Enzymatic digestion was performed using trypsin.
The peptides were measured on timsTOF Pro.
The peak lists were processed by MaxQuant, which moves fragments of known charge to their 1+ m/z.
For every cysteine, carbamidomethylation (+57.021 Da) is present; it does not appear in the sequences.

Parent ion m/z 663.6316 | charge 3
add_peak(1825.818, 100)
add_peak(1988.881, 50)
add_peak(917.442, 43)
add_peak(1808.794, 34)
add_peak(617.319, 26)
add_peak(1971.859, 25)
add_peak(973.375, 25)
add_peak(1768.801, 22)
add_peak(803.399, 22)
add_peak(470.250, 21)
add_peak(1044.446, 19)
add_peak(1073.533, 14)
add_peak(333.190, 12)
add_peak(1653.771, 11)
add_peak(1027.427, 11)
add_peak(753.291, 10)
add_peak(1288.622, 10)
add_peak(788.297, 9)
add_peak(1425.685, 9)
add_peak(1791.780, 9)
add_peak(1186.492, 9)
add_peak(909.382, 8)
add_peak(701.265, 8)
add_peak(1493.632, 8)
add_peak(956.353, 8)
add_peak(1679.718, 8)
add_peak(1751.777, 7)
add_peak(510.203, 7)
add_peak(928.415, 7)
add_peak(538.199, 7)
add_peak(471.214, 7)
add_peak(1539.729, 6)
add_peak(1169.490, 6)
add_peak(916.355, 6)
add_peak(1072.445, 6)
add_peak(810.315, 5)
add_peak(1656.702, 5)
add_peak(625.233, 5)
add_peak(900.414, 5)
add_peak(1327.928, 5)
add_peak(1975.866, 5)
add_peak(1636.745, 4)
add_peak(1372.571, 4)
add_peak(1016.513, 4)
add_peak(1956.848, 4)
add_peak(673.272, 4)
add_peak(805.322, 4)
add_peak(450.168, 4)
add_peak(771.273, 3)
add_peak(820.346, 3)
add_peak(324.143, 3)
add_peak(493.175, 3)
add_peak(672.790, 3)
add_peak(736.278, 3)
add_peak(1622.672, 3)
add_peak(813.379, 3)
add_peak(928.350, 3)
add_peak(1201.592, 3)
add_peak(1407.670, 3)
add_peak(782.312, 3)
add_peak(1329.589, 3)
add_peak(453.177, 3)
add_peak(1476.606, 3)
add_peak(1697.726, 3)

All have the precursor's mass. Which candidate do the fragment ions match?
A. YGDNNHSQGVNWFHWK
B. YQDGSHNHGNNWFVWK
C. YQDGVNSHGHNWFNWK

(A)

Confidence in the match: firm
Assigned peaks: 333.190 = y2, 470.250 = y3, 617.319 = y4, 803.399 = y5, 917.442 = y6, 1016.513 = y7, 1073.533 = y8, 1201.592 = y9, 1288.622 = y10, 1425.685 = y11, 1539.729 = y12, 1653.771 = y13, 1768.801 = y14, 1825.818 = y15, 450.168 = b4, 701.265 = b6, 788.297 = b7, 916.355 = b8, 973.375 = b9, 1072.445 = b10, 1186.492 = b11, 1372.571 = b12, 1656.702 = b14, 900.414 = y6-NH3, 1407.670 = y11-H2O, 1636.745 = y13-NH3, 1751.777 = y14-NH3, 1808.794 = y15-NH3, 771.273 = b7-NH3, 956.353 = b9-NH3, 820.346 = b14-NH3²⁺, 673.272 = a6, 1044.446 = a10, 1988.881 = parent, 324.143 = internal HW, 471.214 = internal WFH